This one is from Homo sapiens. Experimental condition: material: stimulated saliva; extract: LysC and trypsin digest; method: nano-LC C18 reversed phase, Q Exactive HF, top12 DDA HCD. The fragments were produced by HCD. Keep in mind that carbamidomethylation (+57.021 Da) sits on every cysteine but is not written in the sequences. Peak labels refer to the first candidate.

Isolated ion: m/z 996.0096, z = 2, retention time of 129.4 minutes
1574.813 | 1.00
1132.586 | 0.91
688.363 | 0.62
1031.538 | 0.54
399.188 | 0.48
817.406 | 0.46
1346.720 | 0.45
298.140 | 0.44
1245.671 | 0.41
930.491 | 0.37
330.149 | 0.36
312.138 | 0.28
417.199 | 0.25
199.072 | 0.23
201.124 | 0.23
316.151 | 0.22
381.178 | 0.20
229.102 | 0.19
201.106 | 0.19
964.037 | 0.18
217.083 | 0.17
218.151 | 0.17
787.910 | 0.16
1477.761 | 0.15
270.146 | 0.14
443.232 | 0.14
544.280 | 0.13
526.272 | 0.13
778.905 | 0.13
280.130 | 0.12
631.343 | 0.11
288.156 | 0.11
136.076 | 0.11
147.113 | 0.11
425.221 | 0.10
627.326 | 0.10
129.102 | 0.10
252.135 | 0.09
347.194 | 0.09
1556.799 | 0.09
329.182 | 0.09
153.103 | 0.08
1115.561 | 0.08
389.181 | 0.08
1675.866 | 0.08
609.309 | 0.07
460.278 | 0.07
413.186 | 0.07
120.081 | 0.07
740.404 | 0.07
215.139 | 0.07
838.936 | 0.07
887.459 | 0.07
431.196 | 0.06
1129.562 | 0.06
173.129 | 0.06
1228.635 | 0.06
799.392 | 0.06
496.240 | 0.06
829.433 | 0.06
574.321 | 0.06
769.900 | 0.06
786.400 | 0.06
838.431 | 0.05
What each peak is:
ion	m/z
y15	1574.813
y11	1132.586
y7	688.363
y10	1031.538
b4-H2O	399.188
y8	817.406
y13	1346.720
b3-H2O	298.140
y12	1245.671
y9	930.491
internal-TPM	330.149
internal-TPM-H2O	312.138
b4	417.199
b2-H2O	199.072
y2-NH3	201.124
b3	316.151
internal-PM	229.102
internal-PM-CO	201.106
b2	217.083
y2	218.151
y15 2+	787.910
y14	1477.761
internal-PMTL	443.232
internal-PMTLT	544.280
y15-H2O 2+	778.905
y6	631.343
a3	288.156
y1	147.113
y1-H2O	129.102
y3	347.194
y15-H2O	1556.799
y3-H2O	329.182
y11-NH3	1115.561
y16	1675.866
y4	460.278
internal-TL	215.139
y16 2+ isotope	838.936
internal-TPMT	431.196
y12-NH3	1228.635
y8-H2O	799.392
b5-H2O	496.240
y16-H2O 2+	829.433
y5	574.321
y16 2+	838.431
Putative peptide: ESVTPMTLTTLEGGNLEAK - confident
Modifications: none
Formula: C84H143N21O32S
Calculated monoisotopic mass: 1989.9929 Da
Error: +5.9 ppm
Intensity explained: 84%
Taxon: Homo sapiens
Measured neutral mass: 1990.005 Da
Order not fixed by the main ion series: E1-S2